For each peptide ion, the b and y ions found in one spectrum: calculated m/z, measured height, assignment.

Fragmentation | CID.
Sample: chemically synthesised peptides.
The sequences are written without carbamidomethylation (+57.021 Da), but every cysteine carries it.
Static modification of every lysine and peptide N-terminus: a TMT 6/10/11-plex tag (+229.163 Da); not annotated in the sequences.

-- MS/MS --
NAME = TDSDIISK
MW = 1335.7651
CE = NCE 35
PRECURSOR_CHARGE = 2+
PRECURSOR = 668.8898
331.218 = 8 <b1>, 376.276 = 14 <y1>, 446.245 = 59 <b2>, 463.308 = 37 <y2>, 533.277 = 6 <b3>, 576.392 = 32 <y3>, 648.304 = 100 <b4>, 689.476 = 74 <y4>
761.388 = 29 <b5>, 804.503 = 9 <y5>, 874.472 = 28 <b6>, 891.535 = 64 <y6>, 961.504 = 7 <b7>, 1006.562 = 15 <y7>

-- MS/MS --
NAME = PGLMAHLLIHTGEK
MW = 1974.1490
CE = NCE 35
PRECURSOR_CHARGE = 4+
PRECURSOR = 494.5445
281.674 = 1 <y3^2>, 332.197 = 21 <y4^2>, 376.276 = 41 <y1>, 384.244 = 14 <b2>, 400.727 = 13 <y5^2>, 418.736 = 91 <b6^2>, 426.257 = 39 <y9^3>, 438.264 = 49 <b10^3>
449.936 = 20 <y10^3>, 457.269 = 26 <y6^2>, 471.946 = 41 <b11^3>, 475.278 = 86 <b7^2>, 497.328 = 17 <b3>, 505.318 = 64 <y2>, 513.811 = 27 <y7^2>, 531.820 = 53 <b8^2>
533.967 = 26 <b13^3>, 550.318 = 3 <y13^3>, 562.340 = 90 <y3>, 570.353 = 67 <y8^2>, 588.362 = 61 <b9^2>, 628.369 = 51 <b4>, 638.882 = 31 <y9^2>, 656.892 = 53 <b10^2>
663.387 = 34 <y4>, 674.401 = 17 <y10^2>, 699.406 = 100 <b5>, 735.926 = 1 <b12^2>, 739.921 = 1 <y11^2>, 800.446 = 4 <y5>, 836.465 = 4 <b6>, 1062.633 = 1 <b8>
1175.717 = 4 <b9>

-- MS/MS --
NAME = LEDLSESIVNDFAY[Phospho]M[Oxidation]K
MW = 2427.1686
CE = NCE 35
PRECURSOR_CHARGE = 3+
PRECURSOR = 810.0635
262.159 = 1 <y2^2>, 343.254 = 6 <b1>, 376.276 = 56 <y1>, 383.674 = 3 <y3^2>, 419.193 = 11 <y4^2>, 472.297 = 5 <b2>, 492.727 = 16 <y5^2>, 523.311 = 38 <y2>
550.240 = 23 <y6^2>, 587.324 = 12 <b3>, 607.262 = 31 <y7^2>, 656.796 = 19 <y8^2>, 700.408 = 21 <b4>, 713.338 = 17 <y9^2>, 756.854 = 28 <y10^2>, 766.341 = 100 <y3>
787.440 = 40 <b5>, 821.375 = 5 <y11^2>, 837.378 = 44 <y4>, 864.891 = 4 <y12^2>, 916.482 = 21 <b6>, 921.433 = 7 <y13^2>, 978.947 = 5 <y14^2>, 984.446 = 20 <y5>
1003.515 = 14 <b7>, 1043.468 = 5 <y15^2>, 1099.473 = 16 <y6>, 1116.599 = 30 <b8>, 1213.516 = 14 <y7>, 1215.667 = 25 <b9>, 1312.585 = 5 <y8>, 1329.710 = 6 <b10>
1444.737 = 11 <b11>, 1591.805 = 2 <b12>

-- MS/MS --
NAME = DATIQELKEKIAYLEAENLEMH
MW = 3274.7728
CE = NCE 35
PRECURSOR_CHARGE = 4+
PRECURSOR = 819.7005
287.117 = 2 <y2>, 615.375 = 3 <b10^3>, 643.287 = 2 <y5>, 653.069 = 6 <b11^3>, 676.748 = 10 <b12^3>, 679.408 = 2 <b8^2>, 731.103 = 12 <b13^3>, 743.930 = 3 <b9^2>
759.417 = 2 <y15^3>, 768.798 = 14 <b14^3>, 797.112 = 1 <y16^3>, 811.812 = 2 <b15^3>, 835.491 = 4 <b16^3>, 843.367 = 1 <y7>, 878.505 = 11 <b17^3>, 887.467 = 2 <b6>
895.471 = 1 <y13^2>, 916.519 = 49 <b18^3>, 922.558 = 2 <b10^2>, 954.214 = 9 <b19^3>, 972.409 = 1 <y8>, 977.868 = 1 <y21^3>, 979.100 = 2 <b11^2>, 997.228 = 100 <b20^3>
1014.619 = 3 <b12^2>, 1040.908 = 40 <b21^3>, 1096.151 = 3 <b13^2>, 1138.622 = 1 <y15^2>, 1152.693 = 3 <b14^2>, 1217.214 = 2 <b15^2>, 1252.733 = 1 <b16^2>, 1317.254 = 1 <b17^2>
1374.275 = 1 <b18^2>